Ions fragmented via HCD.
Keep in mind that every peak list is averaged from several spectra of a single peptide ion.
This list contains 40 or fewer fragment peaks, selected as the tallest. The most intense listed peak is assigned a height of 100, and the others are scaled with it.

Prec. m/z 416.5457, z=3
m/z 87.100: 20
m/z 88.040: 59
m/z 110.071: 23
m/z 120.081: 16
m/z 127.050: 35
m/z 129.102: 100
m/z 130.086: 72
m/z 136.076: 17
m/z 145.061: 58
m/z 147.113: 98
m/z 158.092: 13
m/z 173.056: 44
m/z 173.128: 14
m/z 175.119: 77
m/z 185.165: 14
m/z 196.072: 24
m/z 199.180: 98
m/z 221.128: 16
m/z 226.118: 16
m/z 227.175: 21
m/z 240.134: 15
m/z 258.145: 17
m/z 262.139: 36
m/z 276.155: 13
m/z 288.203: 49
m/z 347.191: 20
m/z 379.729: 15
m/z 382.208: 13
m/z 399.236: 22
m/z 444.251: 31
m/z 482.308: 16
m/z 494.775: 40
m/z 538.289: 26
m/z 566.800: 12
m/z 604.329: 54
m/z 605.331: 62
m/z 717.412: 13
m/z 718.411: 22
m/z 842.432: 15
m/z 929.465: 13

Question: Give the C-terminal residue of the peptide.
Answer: It is lysine (K).

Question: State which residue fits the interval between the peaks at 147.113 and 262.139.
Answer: The residue matching the gap of 115.026 is aspartate (D), residue mass 115.027.

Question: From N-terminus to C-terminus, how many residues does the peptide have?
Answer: It contains 11 residues.

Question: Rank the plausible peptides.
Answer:
- DGSTERINLDK, probability 0.99

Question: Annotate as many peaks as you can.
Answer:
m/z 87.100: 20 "unassigned"
m/z 88.040: 59 "a1"
m/z 110.071: 23 "unassigned"
m/z 120.081: 16 "unassigned"
m/z 127.050: 35 "unassigned"
m/z 129.102: 100 "y1-18"
m/z 130.086: 72 "y1-17"
m/z 136.076: 17 "unassigned"
m/z 145.061: 58 "a2"
m/z 147.113: 98 "y1"
m/z 158.092: 13 "unassigned"
m/z 173.056: 44 "b2"
m/z 173.128: 14 "unassigned"
m/z 175.119: 77 "unassigned"
m/z 185.165: 14 "unassigned"
m/z 196.072: 24 "unassigned"
m/z 199.180: 98 "unassigned"
m/z 221.128: 16 "unassigned"
m/z 226.118: 16 "unassigned"
m/z 227.175: 21 "unassigned"
m/z 240.134: 15 "unassigned"
m/z 258.145: 17 "unassigned"
m/z 262.139: 36 "y2"
m/z 276.155: 13 "unassigned"
m/z 288.203: 49 "unassigned"
m/z 347.191: 20 "unassigned"
m/z 379.729: 15 "y6(2+)"
m/z 382.208: 13 "unassigned"
m/z 399.236: 22 "ERI internal"
m/z 444.251: 31 "y7(2+)"
m/z 482.308: 16 "unassigned"
m/z 494.775: 40 "y8(2+)"
m/z 538.289: 26 "y9(2+)"
m/z 566.800: 12 "y10(2+)"
m/z 604.329: 54 "unassigned"
m/z 605.331: 62 "unassigned"
m/z 717.412: 13 "unassigned"
m/z 718.411: 22 "unassigned"
m/z 842.432: 15 "unassigned"
m/z 929.465: 13 "unassigned"

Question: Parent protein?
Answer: Ribonucleoside-diphosphate reductase 1 subunit alpha (nrdA, P00452), residues 11 to 21.